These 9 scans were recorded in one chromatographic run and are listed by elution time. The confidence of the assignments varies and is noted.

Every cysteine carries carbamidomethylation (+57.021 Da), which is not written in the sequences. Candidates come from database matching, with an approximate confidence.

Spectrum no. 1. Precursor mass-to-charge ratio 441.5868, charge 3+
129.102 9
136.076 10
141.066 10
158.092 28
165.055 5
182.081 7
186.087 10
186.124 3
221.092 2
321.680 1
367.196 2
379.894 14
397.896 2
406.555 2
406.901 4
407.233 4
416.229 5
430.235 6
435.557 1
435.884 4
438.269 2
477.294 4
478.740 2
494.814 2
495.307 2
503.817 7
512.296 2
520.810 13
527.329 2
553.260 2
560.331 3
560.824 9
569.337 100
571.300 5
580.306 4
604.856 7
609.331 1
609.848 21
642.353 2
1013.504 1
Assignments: y(7)++ 477.294, y(8)++ +S 520.810, y(9)++ +P 569.337, y(9)+++ 379.894, y(10)++ +A 604.856, b(2)+ +NA 186.087, y(8)-NH3++ 512.296, y(9)-H2O++ 560.331, y(9)-NH3++ 560.824, a(2)+ 158.092
Peptide call: NAPSHIRRKIM (prob. 0.90)
Mass error: -1.2 ppm
Intensity explained: 60%
Source protein: Large ribosomal subunit protein uL24 (RPL26, P61254)

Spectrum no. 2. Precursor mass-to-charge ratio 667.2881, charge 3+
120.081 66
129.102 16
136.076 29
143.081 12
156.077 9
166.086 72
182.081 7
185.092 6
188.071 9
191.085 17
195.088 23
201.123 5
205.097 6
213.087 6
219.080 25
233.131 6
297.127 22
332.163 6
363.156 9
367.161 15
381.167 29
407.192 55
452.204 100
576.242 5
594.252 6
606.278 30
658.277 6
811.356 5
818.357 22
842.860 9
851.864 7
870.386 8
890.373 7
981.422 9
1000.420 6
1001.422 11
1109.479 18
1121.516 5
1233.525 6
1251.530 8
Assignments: y(1)+ +F 166.086, y(2)+ +M 297.127, y(8)+ 890.373, b(2)+ +HG 195.088, b(3)+ +W 381.167, b(3)++ 191.085, b(4)+ +A 452.204, b(6)+ +PG 606.278, b(8)+ +PD 818.357, b(9)+ +Y 981.422, b(10)+ +Q 1109.479, b(16)++ 851.864, y(9)-H2O+ 1000.420, b(3)-H2O+ 363.156, b(3)-H2O++ 182.081, b(16)-H2O++ 842.860, internal-PD-CO 185.092, internal-PD 213.087, internal-SM 219.080, internal-PGPD 367.161, imm F 120.081, imm Y 136.076, y(9)-H2O+ M+1 1001.422
Peptide call: HGWAPGPDYQKSSM[Oxidation]GSMF with an M+1 precursor (prob. 0.99)
Intensity explained: 76%
Source protein: Protein PRRC2B (PRRC2B, Q5JSZ5)

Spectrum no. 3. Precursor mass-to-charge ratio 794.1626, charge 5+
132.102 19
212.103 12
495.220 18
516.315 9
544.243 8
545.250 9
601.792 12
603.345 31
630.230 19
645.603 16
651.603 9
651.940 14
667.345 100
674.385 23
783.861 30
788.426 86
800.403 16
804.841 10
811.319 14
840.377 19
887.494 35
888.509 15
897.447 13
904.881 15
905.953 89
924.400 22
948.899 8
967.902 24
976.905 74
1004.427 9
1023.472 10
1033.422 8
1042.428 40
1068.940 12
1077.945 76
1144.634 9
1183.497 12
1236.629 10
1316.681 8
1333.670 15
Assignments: y(1)+ +L 132.102, y(4)+ +RDL 516.315, y(5)+ +S 603.345, y(6)+ +A 674.385, y(7)+ +N 788.426, y(8)+ +V 887.494, y(11)+ +GSL 1144.634, y(13)+ +GD 1316.681, y(16)++ +PGE 800.403, y(19)++ +PGG 905.953, b(6)+ 630.230, b(15)++ 804.841, b(17)++ +AE 904.881, b(19)++ +SG 976.905, b(19)+++ 651.603, b(20)++ +M 1042.428, b(21)++ +A 1077.945, b(24)++ +PGG 1183.497, b(19)-H2O++ 967.902, b(20)-H2O++ 1033.422, b(21)-H2O++ 1068.940, internal-PGG 212.103, internal-PGGPGE 495.220, b(19)+++ M+1 651.940
Peptide call: SSSCAHPDHTKEAAEAESGMAPGGPGEGDGSLVNASRDLL with an M+2 precursor (prob. 0.90)
Intensity explained: 68%
Source protein: Isoform 2 of ATP-dependent RNA helicase DHX30 (DHX30, Q7L2E3-2)

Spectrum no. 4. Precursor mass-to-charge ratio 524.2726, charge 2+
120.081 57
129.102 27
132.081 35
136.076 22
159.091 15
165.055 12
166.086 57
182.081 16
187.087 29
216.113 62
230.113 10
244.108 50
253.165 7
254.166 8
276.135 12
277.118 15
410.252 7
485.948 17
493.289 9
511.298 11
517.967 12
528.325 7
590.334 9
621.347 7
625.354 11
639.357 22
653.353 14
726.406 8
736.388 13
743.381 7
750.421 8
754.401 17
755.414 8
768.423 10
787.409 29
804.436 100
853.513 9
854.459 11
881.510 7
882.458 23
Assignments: y(1)+ +F 166.086, y(7)+ 804.436, b(2)+ +GW 244.108, b(6)+ 653.353, b(7)+ +T 754.401, b(8)+ +Q 882.458, y(2)-H2O+ 276.135, y(2)-NH3+ 277.118, y(7)-NH3+ 787.409, b(7)-H2O+ 736.388, a(2)+ 216.113, a(6)+ 625.354, a(7)+ 726.406, a(8)+ 854.459, internal-TQ 230.113, internal-PRGV 410.252, internal-PRGVT 511.298, internal-PRGVTQ 639.357, imm F 120.081, imm W 159.091
Peptide call: GWPRGVTQF (prob. 0.99)
Mass error: +0.8 ppm
Intensity explained: 67%
Source protein: Cleavage and polyadenylation specificity factor subunit 5 (NUDT21, O43809)

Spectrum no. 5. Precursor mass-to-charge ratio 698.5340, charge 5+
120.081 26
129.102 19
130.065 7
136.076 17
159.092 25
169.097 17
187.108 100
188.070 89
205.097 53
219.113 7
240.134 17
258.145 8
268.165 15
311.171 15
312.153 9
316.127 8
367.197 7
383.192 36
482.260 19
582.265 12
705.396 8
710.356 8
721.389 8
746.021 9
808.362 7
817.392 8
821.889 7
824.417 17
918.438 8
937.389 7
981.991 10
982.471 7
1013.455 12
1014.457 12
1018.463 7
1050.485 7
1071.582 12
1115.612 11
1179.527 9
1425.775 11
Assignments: y(1)+ +W 205.097, b(4)+ 582.265, b(6)+ +PE 808.362, b(8)+ +EI 1050.485, b(9)+ +E 1179.527, b(17)++ 1018.463, y(2)-H2O+ 316.127, y(14)-H2O++ 817.392, imm F 120.081, imm Y 136.076, imm W 159.092
Peptide call: FYRDPEEIEKEEQAAAEKAVTKEEFQGEW with an M+2 precursor (prob. 0.90)
Intensity explained: 26%

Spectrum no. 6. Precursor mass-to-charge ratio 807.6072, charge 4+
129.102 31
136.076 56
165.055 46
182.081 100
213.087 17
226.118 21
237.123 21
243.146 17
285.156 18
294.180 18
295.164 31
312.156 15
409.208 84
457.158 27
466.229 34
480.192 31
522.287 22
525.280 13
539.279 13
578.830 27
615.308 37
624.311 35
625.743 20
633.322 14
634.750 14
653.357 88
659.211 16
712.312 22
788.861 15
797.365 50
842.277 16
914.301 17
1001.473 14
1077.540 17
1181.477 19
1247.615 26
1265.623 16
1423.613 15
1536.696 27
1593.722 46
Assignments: y(1)+ +Y 182.081, y(2)+ +I 295.164, b(2)+ +NK 243.146, b(8)+ 797.365, b(14)+ 1423.613, b(14)++ 712.312, b(15)+ +L 1536.696, b(16)+ +G 1593.722, b(20)++ 1001.473, b(2)-NH3+ 226.118, b(16)-NH3++ 788.861, internal-PPV 294.180, internal-PVD 312.156, internal-PPVD 409.208, internal-DPDE 457.158, internal-PDEDSD 659.211, imm Y 136.076
Peptide call: NKPGGPMDEGPDLDLGPPVDPDEDSDNSAIY with an M+1 precursor (prob. 0.90)
Intensity explained: 49%
Source protein: RNA-binding protein EWS (EWSR1, Q01844)

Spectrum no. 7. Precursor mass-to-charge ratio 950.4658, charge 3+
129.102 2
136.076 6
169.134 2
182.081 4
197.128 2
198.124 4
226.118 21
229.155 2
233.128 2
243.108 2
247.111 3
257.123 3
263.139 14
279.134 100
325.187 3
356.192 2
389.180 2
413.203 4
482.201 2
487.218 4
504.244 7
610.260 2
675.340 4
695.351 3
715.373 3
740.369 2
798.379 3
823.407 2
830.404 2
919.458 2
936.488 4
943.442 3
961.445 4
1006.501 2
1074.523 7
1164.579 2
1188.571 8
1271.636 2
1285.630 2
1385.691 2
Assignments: y(1)+ +Y 182.081, y(2)+ +P 279.134, y(4)+ +PQ 504.244, b(6)+ 715.373, b(7)+ +D 830.404, b(8)+ +M 961.445, b(9)+ +I 1074.523, b(10)+ +N 1188.571, b(11)+ +P 1285.630, y(3)-H2O+ 389.180, y(4)-NH3+ 487.218, b(8)-H2O+ 943.442, internal-PV-CO 169.134, internal-PV 197.128, internal-PQ-CO 198.124, internal-PQ 226.118, internal-QN 243.108, internal-QQ 257.123, internal-INP 325.187, internal-VQQ 356.192, internal-PVQQQN 695.351, imm Y 136.076
Peptide call: WGKETLDMINPVQQQNQIGYPQPY with an M+2 precursor (prob. 0.90)
Intensity explained: 77%
Source protein: Cytotoxic granule associated RNA binding protein TIA1 (TIA1, P31483)

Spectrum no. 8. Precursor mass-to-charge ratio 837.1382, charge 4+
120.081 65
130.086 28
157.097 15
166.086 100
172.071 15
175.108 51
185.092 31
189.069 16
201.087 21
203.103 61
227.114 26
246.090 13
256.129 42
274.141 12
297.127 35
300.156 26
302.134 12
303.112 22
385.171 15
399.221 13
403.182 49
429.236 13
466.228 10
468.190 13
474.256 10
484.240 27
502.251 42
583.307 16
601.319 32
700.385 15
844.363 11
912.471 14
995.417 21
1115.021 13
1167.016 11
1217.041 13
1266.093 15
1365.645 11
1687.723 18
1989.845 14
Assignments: y(1)+ +F 166.086, y(2)+ +M 297.127, y(5)+ +GGG 468.190, b(2)+ +TT 203.103, b(3)+ +A 274.141, b(4)+ +E 403.182, b(5)+ +V 502.251, b(6)+ +V 601.319, b(7)+ +V 700.385, b(28)++ 1365.645, b(2)-H2O+ 185.092, b(3)-H2O+ 256.129, b(4)-H2O+ 385.171, b(5)-H2O+ 484.240, b(6)-H2O+ 583.307, b(9)-H2O+ 912.471, a(2)+ 175.108, a(5)+ 474.256, internal-GGG 172.071, internal-GM 189.069, internal-AE 201.087, internal-GMG 246.090, internal-AEV 300.156, internal-TAE 302.134, internal-GGMG 303.112, internal-AEVV 399.221, internal-VVTE 429.236, imm F 120.081
Peptide call: TTAEVVVTEIPKEEKDPGMGAMGGMGGGM[Oxidation]GGGMF with an M+1 precursor (prob. 0.40); TTAEVVVTEIPKEEKDPGMGAMGGM[Oxidation]GGGMGGGMF with an M+1 precursor (prob. 0.15); TTAEVVVTEIPKEEKDPGMGAM[Oxidation]GGMGGGMGGGMF with an M+1 precursor (prob. 0.15); TTAEVVVTEIPKEEKDPGM[Oxidation]GAMGGMGGGMGGGMF with an M+1 precursor (prob. 0.15)
These differ only in where the modification sits.
Source protein: 60 kDa heat shock protein, mitochondrial (HSPD1, P10809)

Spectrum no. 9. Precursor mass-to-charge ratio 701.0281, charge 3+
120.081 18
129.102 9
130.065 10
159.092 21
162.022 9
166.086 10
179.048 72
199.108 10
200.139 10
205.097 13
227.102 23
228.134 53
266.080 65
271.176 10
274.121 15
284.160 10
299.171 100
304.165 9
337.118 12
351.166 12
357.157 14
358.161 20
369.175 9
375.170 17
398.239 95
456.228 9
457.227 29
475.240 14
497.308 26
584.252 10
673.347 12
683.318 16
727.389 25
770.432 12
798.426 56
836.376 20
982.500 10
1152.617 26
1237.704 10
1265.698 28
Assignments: y(1)+ +C 179.048, y(2)+ +S 266.080, y(3)+ +A 337.118, y(8)+ 836.376, b(6)+ 727.389, b(7)+ +A 798.426, b(11)+ 1152.617, b(12)+ +L 1265.698, b(2)-NH3++ 120.081, a(7)+ 770.432, a(12)+ 1237.704, imm W 159.092
Peptide call: VRDVAWAPSIGLPTSTIASC (prob. 0.90)
Mass error: -2.3 ppm
Intensity explained: 39%
Source protein: Protein SEC13 homolog (SEC13, P55735)

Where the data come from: Organism of origin: Homo sapiens. Anti-HA immunoprecipitation from HEK 293T cells; S-trap digestion with chymotrypsin, reduction and alkylation, Oasis HLB cleanup; nanoAcquity nanoLC on Q Exactive Plus, DDA Top10; Proteome Discoverer search for arginine methylation. Sample conditions: strain: HEK 293T; extract: chymotrypsin digest. The proteins had been digested by chymotrypsin. Acquired with HCD fragmentation.